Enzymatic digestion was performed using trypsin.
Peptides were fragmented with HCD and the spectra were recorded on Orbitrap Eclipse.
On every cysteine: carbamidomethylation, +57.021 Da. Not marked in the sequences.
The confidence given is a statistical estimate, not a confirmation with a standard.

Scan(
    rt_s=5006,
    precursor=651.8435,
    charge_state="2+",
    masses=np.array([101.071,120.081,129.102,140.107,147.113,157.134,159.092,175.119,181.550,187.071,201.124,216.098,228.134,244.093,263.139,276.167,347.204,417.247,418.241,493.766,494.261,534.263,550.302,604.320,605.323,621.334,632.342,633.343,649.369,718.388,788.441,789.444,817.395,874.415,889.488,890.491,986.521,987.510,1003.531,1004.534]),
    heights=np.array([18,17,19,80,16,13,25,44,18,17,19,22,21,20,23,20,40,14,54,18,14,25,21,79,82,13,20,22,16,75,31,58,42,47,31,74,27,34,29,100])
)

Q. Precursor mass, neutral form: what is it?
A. Take the m/z, subtract 1.00728, multiply what remains by 2, and you get 1301.672 Da.

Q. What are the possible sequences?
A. ADINTK(+56.03)WAATR
Probability: 90%

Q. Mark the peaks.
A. 159.092 imm(W); 175.119 y1; 187.071 b2; 276.167 y2; 347.204 y3; 418.241 y4; 550.302 y9-NH3²⁺; 604.320 y5; 788.441 y6; 889.488 y7; 1003.531 y8

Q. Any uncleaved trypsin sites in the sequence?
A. None.